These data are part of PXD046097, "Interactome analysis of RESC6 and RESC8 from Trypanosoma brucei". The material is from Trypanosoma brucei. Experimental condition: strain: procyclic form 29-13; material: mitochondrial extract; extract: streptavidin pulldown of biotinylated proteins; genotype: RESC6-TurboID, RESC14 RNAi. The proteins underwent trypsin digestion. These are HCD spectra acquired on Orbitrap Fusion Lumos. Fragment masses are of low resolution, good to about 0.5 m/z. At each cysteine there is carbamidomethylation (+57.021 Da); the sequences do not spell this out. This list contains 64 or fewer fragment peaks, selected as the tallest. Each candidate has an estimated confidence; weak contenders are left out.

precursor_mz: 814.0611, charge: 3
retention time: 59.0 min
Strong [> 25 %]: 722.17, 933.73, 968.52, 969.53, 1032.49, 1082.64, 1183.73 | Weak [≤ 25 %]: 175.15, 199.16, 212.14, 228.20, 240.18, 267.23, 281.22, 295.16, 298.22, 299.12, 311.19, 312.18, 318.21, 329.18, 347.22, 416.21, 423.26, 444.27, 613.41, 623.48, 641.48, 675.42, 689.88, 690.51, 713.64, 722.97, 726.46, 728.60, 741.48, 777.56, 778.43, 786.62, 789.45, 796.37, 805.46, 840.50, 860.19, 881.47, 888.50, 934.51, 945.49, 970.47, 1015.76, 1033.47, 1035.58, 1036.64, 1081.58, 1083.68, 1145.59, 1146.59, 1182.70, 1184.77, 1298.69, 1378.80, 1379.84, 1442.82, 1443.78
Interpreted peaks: {"175.15": "y1 +R", "423.26": "y3 +TM[Oxidation]", "212.14": "y3 2+", "675.42": "y5 +HD", "789.45": "y6 +N", "888.50": "y7 +V", "945.49": "y8 +G", "1032.49": "y9 +S", "1145.59": "y10 +L", "1442.82": "y13 +PTV", "722.17": "y13 2+", "786.62": "y14 2+ +E", "860.19": "y15 2+ +F", "933.73": "y16 2+ +F", "728.60": "y19 3+ +PGY", "240.18": "b3-H2O", "1033.47": "y9 iso1", "1146.59": "y10 iso1", "1443.78": "y13 iso1"}
Peptide: LSGPGYFFEPTVLSGVNHDTM[Oxidation]R
Confidence: 0.99
Mods: oxidation on M21 | Theoretical neutral mass: 2439.1529 Da | Precursor error: +3.5 ppm | Matched intensity: 36% | Bonds covered: 13 of 21 | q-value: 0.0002 | From protein: Aldehyde dehydrogenase, putative (Tb10.70.0630, Q38AY7) | Residues: 440-461 | Taxon: Trypanosoma brucei | Precursor neutral mass: 2439.161 Da